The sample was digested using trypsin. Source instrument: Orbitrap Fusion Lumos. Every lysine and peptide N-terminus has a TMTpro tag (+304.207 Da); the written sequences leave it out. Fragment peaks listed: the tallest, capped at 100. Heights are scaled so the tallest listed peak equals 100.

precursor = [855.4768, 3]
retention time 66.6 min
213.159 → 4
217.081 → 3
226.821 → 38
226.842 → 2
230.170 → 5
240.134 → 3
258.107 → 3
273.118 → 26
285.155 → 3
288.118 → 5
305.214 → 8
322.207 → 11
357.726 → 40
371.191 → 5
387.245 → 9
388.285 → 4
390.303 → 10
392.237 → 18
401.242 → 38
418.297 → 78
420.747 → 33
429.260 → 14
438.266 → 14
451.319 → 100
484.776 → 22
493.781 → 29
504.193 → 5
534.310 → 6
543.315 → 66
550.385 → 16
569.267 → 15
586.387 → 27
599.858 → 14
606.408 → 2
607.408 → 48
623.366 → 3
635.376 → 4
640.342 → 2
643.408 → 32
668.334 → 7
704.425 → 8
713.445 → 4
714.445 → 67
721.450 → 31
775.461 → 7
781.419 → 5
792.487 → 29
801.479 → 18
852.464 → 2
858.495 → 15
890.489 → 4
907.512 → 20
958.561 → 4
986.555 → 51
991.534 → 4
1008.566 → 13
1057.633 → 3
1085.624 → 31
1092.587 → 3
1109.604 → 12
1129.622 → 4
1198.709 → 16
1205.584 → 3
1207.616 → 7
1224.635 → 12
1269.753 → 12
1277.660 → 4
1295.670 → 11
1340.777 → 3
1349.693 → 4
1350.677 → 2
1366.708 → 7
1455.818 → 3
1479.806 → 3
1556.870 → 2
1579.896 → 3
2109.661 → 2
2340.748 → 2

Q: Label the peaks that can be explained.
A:
451.32 → y1
550.39 → y2
607.41 → y3
721.45 → y4
792.49 → y5
907.51 → y6
1008.57 → y7
1109.60 → y8
1224.64 → y9
1295.67 → y10
1366.71 → y11
1479.81 → y12
418.30 → b1
586.39 → b3
643.41 → b4
714.45 → b5
801.48 → b6
858.50 → b7
986.56 → b8
1085.62 → b9
1198.71 → b10
1269.75 → b11
1340.78 → b12
1455.82 → b13
704.43 → y4-NH3
775.46 → y5-NH3
890.49 → y6-NH3
991.53 → y7-NH3
1092.59 → y8-NH3
1207.62 → y9-NH3
1277.66 → y10-H2O
1349.69 → y11-NH3
781.42 → y13-NH3^2+
390.30 → a1
958.56 → a8
1057.63 → a9
213.16 → int. VL
217.08 → int. DT
258.11 → int. AAD
273.12 → int. SGQ
285.16 → int. GQV
288.12 → int. ADT
371.19 → int. LAAD
305.21 → cleaved tag

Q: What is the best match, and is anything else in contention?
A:
  LPAGASGQVLAADTTDANGVK	confident